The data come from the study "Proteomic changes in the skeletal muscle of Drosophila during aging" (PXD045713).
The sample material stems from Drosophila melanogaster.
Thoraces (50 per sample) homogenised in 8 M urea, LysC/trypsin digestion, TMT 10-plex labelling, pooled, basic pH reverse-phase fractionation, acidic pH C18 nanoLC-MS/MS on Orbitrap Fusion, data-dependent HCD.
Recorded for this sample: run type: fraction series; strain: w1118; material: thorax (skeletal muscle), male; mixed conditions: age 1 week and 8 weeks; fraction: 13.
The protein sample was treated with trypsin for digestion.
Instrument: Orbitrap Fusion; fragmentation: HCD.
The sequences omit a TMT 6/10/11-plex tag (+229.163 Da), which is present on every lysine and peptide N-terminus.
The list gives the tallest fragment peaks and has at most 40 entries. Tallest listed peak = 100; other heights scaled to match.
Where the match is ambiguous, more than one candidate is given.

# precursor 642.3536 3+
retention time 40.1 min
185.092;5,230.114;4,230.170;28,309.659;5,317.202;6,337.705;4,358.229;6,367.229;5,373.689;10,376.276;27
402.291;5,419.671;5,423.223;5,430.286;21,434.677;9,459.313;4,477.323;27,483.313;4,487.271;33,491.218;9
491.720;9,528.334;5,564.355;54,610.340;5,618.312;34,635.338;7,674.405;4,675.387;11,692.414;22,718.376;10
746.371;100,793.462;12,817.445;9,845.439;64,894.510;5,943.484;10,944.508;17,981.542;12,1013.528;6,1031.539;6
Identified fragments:
* 376.276 = y1 +K
* 477.323 = y2 +T
* 564.355 = y3 +S
* 692.414 = y4 +Q
* 793.462 = y5 +T
* 894.510 = y6 +T
* 981.542 = y7 +S
* 358.229 = b1 +Q
* 487.271 = b2 +E
* 618.312 = b3 +M
* 746.371 = b4 +Q
* 845.439 = b5 +V
* 944.508 = b6 +V
* 1031.539 = b7 +S
* 459.313 = y2-H2O
* 674.405 = y4-H2O
* 675.387 = y4-NH3
* 337.705 = y4-H2O++
* 1013.528 = b7-H2O
* 718.376 = a4
* 817.445 = a5
* 230.114 = TQ internal
* 230.170 = whole tag
Best hit: QEMQVVSTTQSTK [99%]
Mods: only the fixed ones | Theoretical neutral mass: 1924.0341 Da | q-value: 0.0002 | From protein: Short stop, isoform H (shot, A1Z9J3) | Location: 2853-2865 | Protein's organism: Drosophila melanogaster